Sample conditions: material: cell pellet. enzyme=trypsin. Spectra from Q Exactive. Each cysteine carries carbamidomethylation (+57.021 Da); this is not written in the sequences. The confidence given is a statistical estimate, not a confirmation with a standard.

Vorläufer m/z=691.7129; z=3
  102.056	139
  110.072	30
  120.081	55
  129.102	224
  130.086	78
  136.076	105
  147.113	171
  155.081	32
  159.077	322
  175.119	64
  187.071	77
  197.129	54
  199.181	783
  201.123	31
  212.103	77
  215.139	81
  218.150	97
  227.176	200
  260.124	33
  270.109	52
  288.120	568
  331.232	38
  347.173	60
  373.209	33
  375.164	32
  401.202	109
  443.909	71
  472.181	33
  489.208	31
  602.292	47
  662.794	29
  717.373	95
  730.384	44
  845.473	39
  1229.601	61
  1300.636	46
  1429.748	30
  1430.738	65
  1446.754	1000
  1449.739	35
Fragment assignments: y1 +K at 147.113, y2 +A at 218.150, y3 +L at 331.232, y6 +QEE at 717.373, y7 +K at 845.473, y13 at 1446.754, b2 +II at 227.176, y1-18 at 129.102, y1-17 at 130.086, y2-17 at 201.123, a2 at 199.181, int(PG) at 155.081, int(TG) at 159.077, int(GE) at 187.071, int(IT-18) at 197.129, int(PGG) at 212.103, int(IT) at 215.139, int(TGE-18) at 270.109, int(TGE) at 288.120, int(PGGY) at 375.164, int(ITGE) at 401.202, int(PGGYN) at 489.208, int(PGGYNL) at 602.292, E immonium at 102.056, Y immonium at 136.076
Best match: IITGEIPGGYNLKQEELAK - 0.90
Elemental formula: C93H153N23O30
Calculated monoisotopic mass: 2072.1154 Da
Bonds covered: 7 of 18
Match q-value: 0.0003